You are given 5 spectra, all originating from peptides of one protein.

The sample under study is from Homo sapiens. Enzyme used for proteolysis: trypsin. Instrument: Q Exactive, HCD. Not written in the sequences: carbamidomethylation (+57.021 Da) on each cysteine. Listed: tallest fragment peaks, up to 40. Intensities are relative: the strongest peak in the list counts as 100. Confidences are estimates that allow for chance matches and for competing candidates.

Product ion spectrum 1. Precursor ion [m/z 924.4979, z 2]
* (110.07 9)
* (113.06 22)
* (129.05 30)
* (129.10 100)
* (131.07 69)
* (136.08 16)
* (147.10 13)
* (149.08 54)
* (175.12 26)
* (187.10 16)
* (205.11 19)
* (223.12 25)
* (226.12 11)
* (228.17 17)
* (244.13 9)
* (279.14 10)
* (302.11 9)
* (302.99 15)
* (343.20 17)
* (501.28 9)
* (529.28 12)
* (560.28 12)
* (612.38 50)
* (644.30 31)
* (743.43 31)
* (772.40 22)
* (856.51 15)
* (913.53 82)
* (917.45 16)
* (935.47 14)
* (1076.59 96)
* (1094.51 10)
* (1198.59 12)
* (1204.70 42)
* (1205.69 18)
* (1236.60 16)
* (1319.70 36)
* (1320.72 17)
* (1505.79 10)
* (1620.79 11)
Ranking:
1. VKDWDKYGLMPQVLR (confidence 99%)
What each peak is:
* (110.07 9) n/a
* (113.06 22) n/a
* (129.05 30) n/a
* (129.10 100) n/a
* (131.07 69) n/a
* (136.08 16) Y immonium
* (147.10 13) n/a
* (149.08 54) n/a
* (175.12 26) y1
* (187.10 16) n/a
* (205.11 19) n/a
* (223.12 25) n/a
* (226.12 11) int. PQ
* (228.17 17) b2
* (244.13 9) int. KD
* (279.14 10) n/a
* (302.11 9) int. DW
* (302.99 15) n/a
* (343.20 17) b3
* (501.28 9) a4
* (529.28 12) b4
* (560.28 12) n/a
* (612.38 50) y5
* (644.30 31) b5
* (743.43 31) y6
* (772.40 22) b6
* (856.51 15) y7
* (913.53 82) y8
* (917.45 16) b7-H2O
* (935.47 14) b7
* (1076.59 96) y9
* (1094.51 10) n/a
* (1198.59 12) n/a
* (1204.70 42) n/a
* (1205.69 18) n/a
* (1236.60 16) b10
* (1319.70 36) y11
* (1320.72 17) n/a
* (1505.79 10) y12
* (1620.79 11) n/a

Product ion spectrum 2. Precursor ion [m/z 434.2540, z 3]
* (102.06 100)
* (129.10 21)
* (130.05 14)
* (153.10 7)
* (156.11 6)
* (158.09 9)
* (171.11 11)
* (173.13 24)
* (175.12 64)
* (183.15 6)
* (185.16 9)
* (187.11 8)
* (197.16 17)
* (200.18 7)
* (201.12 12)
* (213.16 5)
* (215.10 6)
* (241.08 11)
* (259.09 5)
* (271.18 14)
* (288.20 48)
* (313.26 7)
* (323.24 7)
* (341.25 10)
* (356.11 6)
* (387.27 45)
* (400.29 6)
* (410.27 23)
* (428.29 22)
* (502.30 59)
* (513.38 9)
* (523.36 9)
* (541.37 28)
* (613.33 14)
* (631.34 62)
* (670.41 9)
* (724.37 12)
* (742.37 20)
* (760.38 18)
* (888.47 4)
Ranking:
1. KVLSLEEDVLR (confidence 99%)
What each peak is:
* (102.06 100) E immonium
* (129.10 21) n/a
* (130.05 14) n/a
* (153.10 7) n/a
* (156.11 6) n/a
* (158.09 9) y1-NH3
* (171.11 11) n/a
* (173.13 24) int. LS-CO
* (175.12 64) y1
* (183.15 6) n/a
* (185.16 9) int. VL-CO
* (187.11 8) int. DV-CO
* (197.16 17) n/a
* (200.18 7) a2
* (201.12 12) int. LS
* (213.16 5) int. VL
* (215.10 6) int. DV
* (241.08 11) int. EE-H2O
* (259.09 5) int. EE
* (271.18 14) y2-NH3
* (288.20 48) y2
* (313.26 7) a3
* (323.24 7) b3-H2O
* (341.25 10) b3
* (356.11 6) n/a
* (387.27 45) y3
* (400.29 6) a4
* (410.27 23) b4-H2O
* (428.29 22) b4
* (502.30 59) y4
* (513.38 9) a5
* (523.36 9) b5-H2O
* (541.37 28) b5
* (613.33 14) y5-H2O
* (631.34 62) y5
* (670.41 9) b6
* (724.37 12) n/a
* (742.37 20) y6-H2O
* (760.38 18) y6
* (888.47 4) n/a

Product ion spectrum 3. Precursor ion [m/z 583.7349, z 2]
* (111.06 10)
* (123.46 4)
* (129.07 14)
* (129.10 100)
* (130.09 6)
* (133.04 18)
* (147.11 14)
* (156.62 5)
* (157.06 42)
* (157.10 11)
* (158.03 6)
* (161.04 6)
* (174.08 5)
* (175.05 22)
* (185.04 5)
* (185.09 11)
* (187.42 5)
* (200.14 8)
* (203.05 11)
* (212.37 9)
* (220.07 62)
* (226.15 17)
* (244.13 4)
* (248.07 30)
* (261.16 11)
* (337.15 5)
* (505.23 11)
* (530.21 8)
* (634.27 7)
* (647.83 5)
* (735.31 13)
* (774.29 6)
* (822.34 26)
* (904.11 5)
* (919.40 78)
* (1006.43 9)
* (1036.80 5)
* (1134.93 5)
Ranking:
1. CSPSTEDENK (confidence 99%)
What each peak is:
* (111.06 10) n/a
* (123.46 4) n/a
* (129.07 14) n/a
* (129.10 100) y1-H2O
* (130.09 6) y1-NH3
* (133.04 18) a1
* (147.11 14) y1
* (156.62 5) n/a
* (157.06 42) n/a
* (157.10 11) int. SP-CO
* (158.03 6) n/a
* (161.04 6) n/a
* (174.08 5) n/a
* (175.05 22) n/a
* (185.04 5) n/a
* (185.09 11) int. SP
* (187.42 5) n/a
* (200.14 8) n/a
* (203.05 11) n/a
* (212.37 9) n/a
* (220.07 62) a2
* (226.15 17) n/a
* (244.13 4) y2-NH3
* (248.07 30) b2
* (261.16 11) y2
* (337.15 5) n/a
* (505.23 11) y4
* (530.21 8) int. PSTED
* (634.27 7) y5
* (647.83 5) n/a
* (735.31 13) y6
* (774.29 6) n/a
* (822.34 26) y7
* (904.11 5) n/a
* (919.40 78) y8
* (1006.43 9) y9
* (1036.80 5) n/a
* (1134.93 5) n/a

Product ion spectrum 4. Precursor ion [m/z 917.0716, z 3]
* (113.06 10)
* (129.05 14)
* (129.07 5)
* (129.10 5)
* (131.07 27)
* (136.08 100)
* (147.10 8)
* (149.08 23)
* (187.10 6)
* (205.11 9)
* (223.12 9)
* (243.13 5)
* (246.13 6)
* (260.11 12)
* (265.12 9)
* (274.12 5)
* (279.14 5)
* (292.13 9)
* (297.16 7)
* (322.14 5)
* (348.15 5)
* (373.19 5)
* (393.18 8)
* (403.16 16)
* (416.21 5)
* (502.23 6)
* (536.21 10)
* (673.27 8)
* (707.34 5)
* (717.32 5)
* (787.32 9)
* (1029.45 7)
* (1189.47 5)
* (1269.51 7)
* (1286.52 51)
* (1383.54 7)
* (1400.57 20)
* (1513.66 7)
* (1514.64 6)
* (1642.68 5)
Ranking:
1. AGYTGDGIVCLEINPCLENHGGCDK (confidence 99%)
What each peak is:
* (113.06 10) n/a
* (129.05 14) n/a
* (129.07 5) b2
* (129.10 5) y1-H2O
* (131.07 27) n/a
* (136.08 100) Y immonium
* (147.10 8) n/a
* (149.08 23) n/a
* (187.10 6) n/a
* (205.11 9) n/a
* (223.12 9) n/a
* (243.13 5) int. LE
* (246.13 6) n/a
* (260.11 12) int. VC
* (265.12 9) int. YT
* (274.12 5) b3-H2O
* (279.14 5) n/a
* (292.13 9) b3
* (297.16 7) n/a
* (322.14 5) n/a
* (348.15 5) n/a
* (373.19 5) int. IVC
* (393.18 8) b4
* (403.16 16) int. CLE
* (416.21 5) n/a
* (502.23 6) int. VCLE
* (536.21 10) y5
* (673.27 8) y6
* (707.34 5) n/a
* (717.32 5) b8-H2O
* (787.32 9) y7
* (1029.45 7) y9
* (1189.47 5) y10
* (1269.51 7) y11-NH3
* (1286.52 51) y11
* (1383.54 7) y12-NH3
* (1400.57 20) y12
* (1513.66 7) y13
* (1514.64 6) n/a
* (1642.68 5) y14

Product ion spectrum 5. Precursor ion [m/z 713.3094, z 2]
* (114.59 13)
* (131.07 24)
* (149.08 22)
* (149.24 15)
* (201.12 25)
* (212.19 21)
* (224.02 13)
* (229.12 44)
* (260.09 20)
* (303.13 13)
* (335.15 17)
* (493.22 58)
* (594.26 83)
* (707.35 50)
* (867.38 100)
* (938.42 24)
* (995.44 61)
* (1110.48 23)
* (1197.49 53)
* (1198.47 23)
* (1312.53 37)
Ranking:
1. IDSDGACLTGTCR (confidence 99%)
What each peak is:
* (114.59 13) n/a
* (131.07 24) n/a
* (149.08 22) n/a
* (149.24 15) n/a
* (201.12 25) a2
* (212.19 21) n/a
* (224.02 13) n/a
* (229.12 44) b2
* (260.09 20) int. SDG
* (303.13 13) n/a
* (335.15 17) y2
* (493.22 58) y4
* (594.26 83) y5
* (707.35 50) y6
* (867.38 100) y7
* (938.42 24) y8
* (995.44 61) y9
* (1110.48 23) y10
* (1197.49 53) y11
* (1198.47 23) n/a
* (1312.53 37) y12

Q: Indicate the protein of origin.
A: Stabilin-2 (STAB2, Q8WWQ8).